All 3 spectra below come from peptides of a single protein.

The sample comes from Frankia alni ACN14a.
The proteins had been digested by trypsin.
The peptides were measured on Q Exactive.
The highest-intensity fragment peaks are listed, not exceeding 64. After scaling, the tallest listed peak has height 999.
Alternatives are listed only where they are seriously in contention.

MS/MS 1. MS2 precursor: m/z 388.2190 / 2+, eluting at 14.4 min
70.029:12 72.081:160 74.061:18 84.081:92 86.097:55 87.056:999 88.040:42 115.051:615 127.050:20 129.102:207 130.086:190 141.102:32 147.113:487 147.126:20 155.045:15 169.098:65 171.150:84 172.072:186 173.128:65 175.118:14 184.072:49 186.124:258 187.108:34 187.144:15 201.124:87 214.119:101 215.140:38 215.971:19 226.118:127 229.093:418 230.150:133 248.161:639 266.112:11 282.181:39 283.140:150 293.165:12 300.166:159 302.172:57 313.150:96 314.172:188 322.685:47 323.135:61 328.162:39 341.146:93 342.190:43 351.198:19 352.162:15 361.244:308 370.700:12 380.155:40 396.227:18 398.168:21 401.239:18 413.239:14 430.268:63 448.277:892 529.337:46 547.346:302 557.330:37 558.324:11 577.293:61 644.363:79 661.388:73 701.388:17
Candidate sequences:
1. GGNVSLTK (99%)
Assigned peaks:
147.113,y1
248.161,y2
361.244,y3
448.277,y4
547.346,y5
661.388,y6
115.051,b2
229.093,b3
328.162,b4
129.102,y1-18
130.086,y1-17
230.150,y2-18
430.268,y4-18
529.337,y5-18
644.363,y6-17
322.685,y6-17^2+
701.388,y7-17
351.198,y7-17^2+
398.168,b5-17
87.056,a2
300.166,a4
169.098,internal VS-18
172.072,internal GN
173.128,internal SL-28
186.124,internal NV-28
187.108,internal VS
187.144,internal LT-28
201.124,internal SL
214.119,internal NV
215.140,internal LT
302.172,internal SLT
401.239,internal VSLT
72.081,immonium V
74.061,immonium T
84.081,immonium K-17
86.097,immonium L/I

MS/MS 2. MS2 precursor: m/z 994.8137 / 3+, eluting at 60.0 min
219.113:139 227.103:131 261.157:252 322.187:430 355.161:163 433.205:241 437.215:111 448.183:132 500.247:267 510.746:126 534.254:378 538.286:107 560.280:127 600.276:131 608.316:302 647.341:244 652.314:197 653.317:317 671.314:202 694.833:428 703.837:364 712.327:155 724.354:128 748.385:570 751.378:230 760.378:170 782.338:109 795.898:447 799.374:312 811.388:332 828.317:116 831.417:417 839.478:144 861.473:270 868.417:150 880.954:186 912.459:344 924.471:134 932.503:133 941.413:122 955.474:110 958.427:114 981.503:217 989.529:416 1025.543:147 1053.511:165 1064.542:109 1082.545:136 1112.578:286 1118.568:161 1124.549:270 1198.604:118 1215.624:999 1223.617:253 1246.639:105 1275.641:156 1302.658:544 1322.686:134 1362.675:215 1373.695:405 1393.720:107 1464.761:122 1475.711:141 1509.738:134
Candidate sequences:
1. AFNDSYFIFYNNLASPEGAITLTGDNK (99%)
Assigned peaks:
261.157,y2
433.205,y4
534.254,y5
647.341,y6
748.385,y7
861.473,y8
932.503,y9
989.529,y10
1118.568,y11
1215.624,y12
608.316,y12^2+
1302.658,y13
1373.695,y14
219.113,b2
448.183,b4
958.427,b8
1198.604,y12-17
828.317,b7-17
941.413,b8-17
355.161,internal PEGA

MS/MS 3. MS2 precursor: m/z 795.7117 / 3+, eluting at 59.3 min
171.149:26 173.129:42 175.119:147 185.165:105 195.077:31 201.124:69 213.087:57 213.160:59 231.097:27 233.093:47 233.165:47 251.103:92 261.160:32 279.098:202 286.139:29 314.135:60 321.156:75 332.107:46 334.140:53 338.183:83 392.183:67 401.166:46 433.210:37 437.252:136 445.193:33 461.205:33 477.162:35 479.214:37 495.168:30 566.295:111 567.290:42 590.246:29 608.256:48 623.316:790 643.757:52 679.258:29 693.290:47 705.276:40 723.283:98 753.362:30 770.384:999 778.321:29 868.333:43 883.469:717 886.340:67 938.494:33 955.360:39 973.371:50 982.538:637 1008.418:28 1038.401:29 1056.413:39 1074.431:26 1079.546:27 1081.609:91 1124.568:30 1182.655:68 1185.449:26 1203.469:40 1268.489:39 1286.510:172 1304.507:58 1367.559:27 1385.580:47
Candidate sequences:
1. YDLSEDYSTETVVIFGEVYR (99%)
Assigned peaks:
175.119,y1
338.183,y2
437.252,y3
566.295,y4
623.316,y5
770.384,y6
883.469,y7
982.538,y8
1081.609,y9
1182.655,y10
279.098,b2
392.183,b3
479.214,b4
608.256,b5
723.283,b6
886.340,b7
973.371,b8
1074.431,b9
1203.469,b10
321.156,y2-17
753.362,y6-17
461.205,b4-18
590.246,b5-18
705.276,b6-18
868.333,b7-18
1056.413,b9-18
1286.510,b11-18
1385.580,b12-18
251.103,a2
173.129,internal LS-28
185.165,internal VI-28
201.124,internal LS
213.087,internal TE-18
213.160,internal VI
231.097,internal TE
233.165,internal IF-28
261.160,internal IF
286.139,internal GEV
332.107,internal SED
334.140,internal FGE
433.210,internal FGEV
445.193,internal DLSE

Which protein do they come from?
Tellurium resistance protein (FRAAL0606, Q0RT23).

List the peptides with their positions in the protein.
GGNVSLTK (8-15), AFNDSYFIFYNNLASPEGAITLTGDNK (59-85), YDLSEDYSTETVVIFGEVYR (147-166).

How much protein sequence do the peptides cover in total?
Coverage by residue: 55 of 194 (28%).